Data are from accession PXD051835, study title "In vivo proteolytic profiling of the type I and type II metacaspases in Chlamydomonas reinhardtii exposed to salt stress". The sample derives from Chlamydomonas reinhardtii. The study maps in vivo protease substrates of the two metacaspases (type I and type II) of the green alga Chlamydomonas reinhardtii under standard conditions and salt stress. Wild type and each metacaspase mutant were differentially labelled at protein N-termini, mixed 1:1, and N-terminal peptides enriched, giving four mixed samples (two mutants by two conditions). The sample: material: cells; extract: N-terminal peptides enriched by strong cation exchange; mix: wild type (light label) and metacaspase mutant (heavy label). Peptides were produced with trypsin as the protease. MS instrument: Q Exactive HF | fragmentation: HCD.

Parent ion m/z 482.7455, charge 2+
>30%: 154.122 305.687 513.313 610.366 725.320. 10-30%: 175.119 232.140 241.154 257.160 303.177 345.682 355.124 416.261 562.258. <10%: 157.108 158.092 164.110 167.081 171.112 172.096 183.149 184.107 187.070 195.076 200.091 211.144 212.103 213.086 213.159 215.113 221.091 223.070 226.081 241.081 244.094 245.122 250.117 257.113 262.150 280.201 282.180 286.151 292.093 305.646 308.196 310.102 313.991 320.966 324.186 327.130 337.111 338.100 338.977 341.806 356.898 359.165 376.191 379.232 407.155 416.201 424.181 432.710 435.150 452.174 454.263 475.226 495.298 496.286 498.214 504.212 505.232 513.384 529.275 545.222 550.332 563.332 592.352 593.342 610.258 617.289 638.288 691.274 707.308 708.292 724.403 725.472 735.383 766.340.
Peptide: (pyro)-QENPPLAGR (secure, 99%)
Formula: C41H65N13O14
Precursor mass error: -1.0 ppm
Matched intensity: 52%
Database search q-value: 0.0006
Measured neutral mass: 963.476 Da
Peak assignments:
157.108,y(1)-18
158.092,y(1)-17
175.119,y(1)
183.149,internal-PL-28
184.107,internal-NP-28
211.144,internal-PL
212.103,internal-NP
213.086,a(2)
215.113,y(2)-17
223.070,b(2)-18
226.081,internal-EN-18
232.140,y(2)
241.081,b(2)
244.094,internal-EN
257.160,y(5)^2
282.180,internal-PLA
286.151,y(3)-17
303.177,y(3)
305.687,y(6)^2
308.196,internal-PPL
327.130,a(3)
337.111,b(3)-18
338.100,b(3)-17
355.124,b(3)
379.232,internal-PPLA
416.261,y(4)
424.181,a(4)
435.150,b(4)-17
452.174,b(4)
496.286,y(5)-17
513.313,y(5)
593.342,y(6)-17
610.366,y(6)
724.403,y(7)